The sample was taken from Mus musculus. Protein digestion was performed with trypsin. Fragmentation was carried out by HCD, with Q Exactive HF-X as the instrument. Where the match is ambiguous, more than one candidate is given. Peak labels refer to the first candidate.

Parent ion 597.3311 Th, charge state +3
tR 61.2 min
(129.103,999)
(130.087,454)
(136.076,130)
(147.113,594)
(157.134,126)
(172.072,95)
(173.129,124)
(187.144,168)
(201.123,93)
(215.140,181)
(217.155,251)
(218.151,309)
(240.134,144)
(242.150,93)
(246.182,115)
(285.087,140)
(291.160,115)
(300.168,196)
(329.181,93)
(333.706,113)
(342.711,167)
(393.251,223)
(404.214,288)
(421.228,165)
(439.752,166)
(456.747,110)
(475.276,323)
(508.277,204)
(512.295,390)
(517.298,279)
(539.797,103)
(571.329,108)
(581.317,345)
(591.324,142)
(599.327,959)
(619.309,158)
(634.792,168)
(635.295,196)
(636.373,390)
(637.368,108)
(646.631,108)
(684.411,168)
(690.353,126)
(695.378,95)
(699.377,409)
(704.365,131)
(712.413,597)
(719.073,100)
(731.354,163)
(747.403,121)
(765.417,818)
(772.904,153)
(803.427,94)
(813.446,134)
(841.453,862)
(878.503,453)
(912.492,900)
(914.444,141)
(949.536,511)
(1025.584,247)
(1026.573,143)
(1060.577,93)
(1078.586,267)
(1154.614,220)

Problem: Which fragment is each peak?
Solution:
m/z 147.11: y1 +K
m/z 246.18: y2 +V
m/z 393.25: y3 +F
m/z 508.28: y4 +D
m/z 636.37: y5 +K
m/z 765.42: y6 +E
m/z 878.50: y7 +I
m/z 439.75: y7^2
m/z 949.54: y8 +A
m/z 475.28: y8^2
m/z 1078.59: y9 +E
m/z 539.80: y9^2
m/z 512.30: b4
m/z 599.33: b5 +S
m/z 300.17: b5^2
m/z 712.41: b6 +L
m/z 841.45: b7 +E
m/z 421.23: b7^2
m/z 912.49: b8 +A
m/z 456.75: b8^2
m/z 1025.58: b9 +I
m/z 1154.61: b10 +E
m/z 699.38: b12^2 +KD
m/z 772.90: b13^2 +F
m/z 129.10: y1-H2O
m/z 130.09: y1-NH3
m/z 747.40: y6-H2O
m/z 1060.58: y9-H2O
m/z 581.32: b5-H2O
m/z 291.16: b5-H2O^2
m/z 695.38: b6-NH3
m/z 813.45: b14-H2O^2
m/z 571.33: a5
m/z 591.32: precursor-H2O^3
m/z 173.13: int. SL-CO
m/z 201.12: int. SL
m/z 242.15: int. LQ
m/z 329.18: int. LQS

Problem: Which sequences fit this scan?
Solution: NRLQSLEAIEKDFVK (very strong, 99%)

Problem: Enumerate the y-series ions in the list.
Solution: y1, y2, y3, y4, y5, y6, y7, y8 and y9.

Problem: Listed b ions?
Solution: b4, b5, b6, b7, b8, b9, b10, b12 and b13.